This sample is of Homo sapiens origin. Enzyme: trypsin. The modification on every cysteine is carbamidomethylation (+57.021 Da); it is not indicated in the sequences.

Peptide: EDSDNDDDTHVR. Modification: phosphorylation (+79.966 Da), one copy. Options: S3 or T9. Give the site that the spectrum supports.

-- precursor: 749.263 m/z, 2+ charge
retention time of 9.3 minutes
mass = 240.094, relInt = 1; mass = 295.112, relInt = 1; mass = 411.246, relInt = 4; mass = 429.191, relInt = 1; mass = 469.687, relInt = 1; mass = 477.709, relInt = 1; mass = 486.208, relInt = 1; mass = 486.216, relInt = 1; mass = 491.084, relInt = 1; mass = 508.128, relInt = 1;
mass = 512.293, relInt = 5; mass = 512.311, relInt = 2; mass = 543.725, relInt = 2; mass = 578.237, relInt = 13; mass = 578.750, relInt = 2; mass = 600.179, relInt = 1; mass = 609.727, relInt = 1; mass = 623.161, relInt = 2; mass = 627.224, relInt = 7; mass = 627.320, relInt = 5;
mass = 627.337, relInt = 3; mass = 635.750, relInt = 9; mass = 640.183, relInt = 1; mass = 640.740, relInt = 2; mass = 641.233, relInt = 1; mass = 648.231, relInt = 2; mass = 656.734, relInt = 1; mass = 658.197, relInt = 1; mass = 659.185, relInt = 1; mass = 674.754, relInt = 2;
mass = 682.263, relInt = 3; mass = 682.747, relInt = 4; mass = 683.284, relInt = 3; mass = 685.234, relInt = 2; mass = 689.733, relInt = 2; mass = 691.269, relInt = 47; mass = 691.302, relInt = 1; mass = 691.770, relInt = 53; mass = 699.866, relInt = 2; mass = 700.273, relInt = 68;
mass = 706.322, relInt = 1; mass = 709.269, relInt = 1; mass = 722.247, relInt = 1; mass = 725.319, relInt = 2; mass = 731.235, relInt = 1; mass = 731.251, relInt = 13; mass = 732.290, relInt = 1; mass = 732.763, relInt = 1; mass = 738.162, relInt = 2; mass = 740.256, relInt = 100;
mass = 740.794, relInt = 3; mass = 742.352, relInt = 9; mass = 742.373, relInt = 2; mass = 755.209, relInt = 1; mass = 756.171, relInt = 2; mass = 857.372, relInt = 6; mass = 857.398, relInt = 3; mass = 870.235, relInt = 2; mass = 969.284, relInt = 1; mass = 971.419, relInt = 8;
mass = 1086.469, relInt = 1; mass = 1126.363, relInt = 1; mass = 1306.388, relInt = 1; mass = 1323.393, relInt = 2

When tested against y6+ at 742.352, y7+ at 857.372 and y8+ at 971.419, the placement at S3 holds and the placement at T9 does not. Modification site S3, peptide EDS[Phospho]DNDDDTHVR.

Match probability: 0.99
Assignments:
- 411.246: y3+
- 429.191: y7++
- 486.216: y8++
- 512.293: y4+
- 543.725: y9++
- 578.237: y10-H3PO4++
- 627.224: y10++
- 627.320: y5+
- 635.750: y11-H3PO4++
- 658.197: b6-H3PO4+
- 700.273: precursor-H3PO4++
- 725.319: y6-NH3+
- 738.162: b6-H2O+
- 740.256: precursor-H2O++
- 742.352: y6+
- 756.171: b6+
- 857.372: y7+
- 971.419: y8+
- 1126.363: b10-H3PO4+
- 1323.393: b11+